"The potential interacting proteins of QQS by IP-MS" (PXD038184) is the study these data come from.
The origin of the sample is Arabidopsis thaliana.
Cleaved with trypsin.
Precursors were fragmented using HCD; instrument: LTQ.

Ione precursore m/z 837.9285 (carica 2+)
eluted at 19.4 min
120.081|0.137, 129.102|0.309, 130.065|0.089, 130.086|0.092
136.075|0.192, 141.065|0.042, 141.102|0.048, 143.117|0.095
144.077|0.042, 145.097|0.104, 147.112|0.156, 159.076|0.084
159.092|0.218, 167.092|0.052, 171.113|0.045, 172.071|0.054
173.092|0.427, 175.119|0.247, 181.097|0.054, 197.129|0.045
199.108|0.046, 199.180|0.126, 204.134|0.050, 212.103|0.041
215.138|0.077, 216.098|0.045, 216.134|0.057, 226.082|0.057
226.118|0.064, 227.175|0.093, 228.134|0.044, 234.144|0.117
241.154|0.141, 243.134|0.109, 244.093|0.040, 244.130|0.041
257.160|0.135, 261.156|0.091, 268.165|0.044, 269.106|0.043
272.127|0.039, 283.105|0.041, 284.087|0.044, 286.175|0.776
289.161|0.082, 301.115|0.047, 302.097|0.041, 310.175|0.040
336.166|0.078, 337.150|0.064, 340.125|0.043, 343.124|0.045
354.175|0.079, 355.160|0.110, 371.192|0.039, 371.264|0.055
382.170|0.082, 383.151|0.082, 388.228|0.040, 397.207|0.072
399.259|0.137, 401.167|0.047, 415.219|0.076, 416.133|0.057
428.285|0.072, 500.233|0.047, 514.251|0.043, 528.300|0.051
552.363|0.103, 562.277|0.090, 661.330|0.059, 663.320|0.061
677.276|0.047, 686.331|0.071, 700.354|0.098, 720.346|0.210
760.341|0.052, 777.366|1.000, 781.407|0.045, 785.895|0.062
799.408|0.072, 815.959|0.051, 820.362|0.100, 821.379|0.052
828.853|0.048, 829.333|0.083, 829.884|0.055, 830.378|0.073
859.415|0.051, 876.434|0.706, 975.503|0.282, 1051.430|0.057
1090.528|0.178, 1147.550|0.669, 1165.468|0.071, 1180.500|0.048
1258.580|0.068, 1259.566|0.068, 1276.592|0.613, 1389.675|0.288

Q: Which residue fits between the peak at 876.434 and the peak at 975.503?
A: A gap of 99.069 fits valine (V), residue mass 99.068.

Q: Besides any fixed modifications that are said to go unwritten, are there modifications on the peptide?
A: Yes, the peptide is modified: propionamide on C13.

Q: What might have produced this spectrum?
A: TAIIEGDVVGGTC[+71.0371]VNR
Posterior probability: 90%

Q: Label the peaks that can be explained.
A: {"141.065": "internal GT-H2O", "145.097": "a2", "159.076": "internal GT", "173.092": "b2", "175.119": "y1", "199.180": "internal II-CO", "215.138": "internal IE-CO", "216.098": "internal GGT", "227.175": "internal II", "243.134": "internal IE", "268.165": "b3-H2O", "284.087": "internal EGD-H2O", "286.175": "b3", "289.161": "y2", "302.097": "internal EGD", "371.192": "internal GDVV", "371.264": "a4", "388.228": "y3", "399.259": "b4", "401.167": "internal EGDV", "528.300": "b5", "562.277": "y4", "663.320": "y5", "686.331": "y13-H2O++", "700.354": "b7", "720.346": "y6", "760.341": "y7-NH3", "777.366": "y7", "781.407": "b8-H2O", "859.415": "y8-NH3", "876.434": "y8", "975.503": "y9", "1090.528": "y10", "1147.550": "y11", "1258.580": "y12-H2O", "1259.566": "y12-NH3", "1276.592": "y12", "1389.675": "y13"}

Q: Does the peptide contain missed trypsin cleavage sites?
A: None were missed.

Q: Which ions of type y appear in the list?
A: y1, y2, y3, y4, y5, y6, y7, y8, y9, y10, y11, y12 and y13.

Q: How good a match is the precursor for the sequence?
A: Referenced to the computed m/z of 837.9276, the error is +1.1 ppm.

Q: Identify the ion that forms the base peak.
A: m/z 777.366 is due to y7, that is, the last 7 residues (GGTCVNR), charge 1+.